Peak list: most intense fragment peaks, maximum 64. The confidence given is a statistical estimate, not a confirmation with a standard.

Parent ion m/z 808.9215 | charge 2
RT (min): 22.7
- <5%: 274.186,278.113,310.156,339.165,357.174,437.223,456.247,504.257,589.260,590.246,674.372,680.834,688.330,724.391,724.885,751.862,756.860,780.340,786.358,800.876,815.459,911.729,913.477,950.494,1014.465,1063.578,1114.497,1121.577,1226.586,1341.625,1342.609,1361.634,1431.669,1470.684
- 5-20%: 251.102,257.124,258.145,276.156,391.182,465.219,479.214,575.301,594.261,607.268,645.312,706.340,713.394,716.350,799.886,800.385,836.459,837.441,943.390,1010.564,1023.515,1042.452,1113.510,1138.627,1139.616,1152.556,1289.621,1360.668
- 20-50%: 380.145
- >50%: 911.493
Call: SYEVQVPTPGGVEVR, 0.90
Mass error: +4.9 ppm
Intensity explained: 46%
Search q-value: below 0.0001
Protein: Phosphoribosylformylglycinamidine synthase (purL, Q1D9V4)
Position in protein: 394-408
Neutral mass: 1615.828 Da
Explained peaks: [(274.186, "y2 +VR"), (713.394, "y7"), (911.493, "y9 +PT"), (456.247, "y9++"), (1010.564, "y10 +V"), (1138.627, "y11 +Q"), (251.102, "b2 +SY"), (380.145, "b3 +E"), (479.214, "b4 +V"), (607.268, "b5 +Q"), (706.340, "b6 +V"), (589.260, "b5-H2O"), (590.246, "b5-NH3"), (688.330, "b6-H2O"), (339.165, "int(EVQ-H2O)"), (357.174, "int(EVQ)")]

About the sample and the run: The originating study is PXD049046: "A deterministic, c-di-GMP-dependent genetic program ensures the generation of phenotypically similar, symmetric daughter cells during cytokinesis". Derived from Myxococcus xanthus. Recorded for this sample: material: cells; treatment: biotin 100 µM and cephalexin 35 µg/ml; time: 4 h; medium: 1% CTT liquid medium; extract: streptavidin enrichment of biotinylated proteins, on-bead tryptic digest. Protease used: trypsin. The measurements used Orbitrap Exploris 480 as the mass spectrometer and HCD for fragmentation.